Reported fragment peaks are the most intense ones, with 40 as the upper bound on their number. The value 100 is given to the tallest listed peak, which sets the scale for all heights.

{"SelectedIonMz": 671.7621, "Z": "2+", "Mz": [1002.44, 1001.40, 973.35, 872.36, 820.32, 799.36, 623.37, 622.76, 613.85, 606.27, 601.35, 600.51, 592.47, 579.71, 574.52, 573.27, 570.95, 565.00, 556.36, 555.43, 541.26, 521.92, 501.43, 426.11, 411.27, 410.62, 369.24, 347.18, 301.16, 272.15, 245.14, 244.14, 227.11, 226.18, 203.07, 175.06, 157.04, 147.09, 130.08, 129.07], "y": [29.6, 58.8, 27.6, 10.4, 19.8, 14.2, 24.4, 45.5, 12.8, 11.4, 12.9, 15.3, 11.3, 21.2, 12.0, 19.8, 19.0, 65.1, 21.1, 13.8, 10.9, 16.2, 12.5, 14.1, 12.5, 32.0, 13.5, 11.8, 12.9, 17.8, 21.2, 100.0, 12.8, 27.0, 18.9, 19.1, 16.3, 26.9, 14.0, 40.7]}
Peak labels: 129.07 y1-H2O, 147.09 y1, 175.06 a2, 203.07 b2, 226.18 y2-H2O, 244.14 y2, 501.43 b9-H3PO4^2, 521.92 y9-H3PO4^2, 570.95 y9^2, 622.76 parent-H3PO4^2, 872.36 b8-H3PO4, 1001.40 b9-H3PO4, 1002.44 b9-H3PO4 M+1
First choice: SDEEDRAS(+79.97)EPK
Assignment confidence: 98%
Modified residues: phosphorylation on S8
Calculated mass: 1341.5086 Da
Matched intensity: 46%
Bond coverage: 3 of 10
Source protein: Zinc finger CCCH domain-containing protein 18 (Zc3h18, Q0P678)
Residues: 64-74
Taxon: Mus musculus
Order taken from the database: S1-D2, E3-E9

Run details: The sample under study is from Mus musculus. The measurements were made on Orbitrap Fusion Lumos. Fragment masses are of low resolution, good to about 0.5 m/z.